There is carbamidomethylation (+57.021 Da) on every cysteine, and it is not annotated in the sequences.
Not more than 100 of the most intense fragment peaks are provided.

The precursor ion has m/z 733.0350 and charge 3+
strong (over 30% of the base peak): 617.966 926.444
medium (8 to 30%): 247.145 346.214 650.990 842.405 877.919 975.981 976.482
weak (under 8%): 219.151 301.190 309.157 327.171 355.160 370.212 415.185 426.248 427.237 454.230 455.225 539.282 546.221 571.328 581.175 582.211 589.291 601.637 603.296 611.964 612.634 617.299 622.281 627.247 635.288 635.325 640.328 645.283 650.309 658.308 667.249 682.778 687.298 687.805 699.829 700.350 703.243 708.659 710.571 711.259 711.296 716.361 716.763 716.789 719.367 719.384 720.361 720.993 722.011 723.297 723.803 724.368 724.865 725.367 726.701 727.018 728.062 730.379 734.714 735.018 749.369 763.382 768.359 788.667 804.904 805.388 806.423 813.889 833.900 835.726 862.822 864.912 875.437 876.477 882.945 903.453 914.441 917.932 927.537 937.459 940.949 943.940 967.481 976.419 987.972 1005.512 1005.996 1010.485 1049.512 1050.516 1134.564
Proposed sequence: VFVPAGEVYTEEIKNSQMR
Est. probability: 99%
Backbone bonds with an ion: 13 of 18
Neutral mass: 2196.083 Da
Order not fixed by the main ion series: Y9-T10, N15-R19
Assigned peaks: a2 = 219.151; b2 = 247.145; b3 = 346.214; int PAGE = 355.160; int PAGEV = 454.230; b6 = 571.328; y16^3 = 617.966; y5 = 635.288; y17^3 = 650.990; y11^2 = 699.829; y12^2 = 749.369; y6 = 763.382; y13-H2O^2 = 804.904; y13-NH3^2 = 805.388; y13^2 = 813.889; y14-NH3^2 = 833.900; y14^2 = 842.405; y7 = 876.477; y15^2 = 877.919; y16-NH3^2 = 917.932; y16^2 = 926.444; b17-H2O^2 = 937.459; y17-NH3^2 = 967.481; y17^2 = 975.981; y17^2 13C = 976.482; y8 = 1005.512; y18^2 = 1049.512; y9 = 1134.564

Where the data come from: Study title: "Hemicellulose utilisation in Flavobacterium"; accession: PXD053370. Biological source: Flavobacterium sp. F52. Sample conditions: material: whole cells; medium: minimal A medium with glucose. enzyme=trypsin. The data come from Orbitrap Fusion.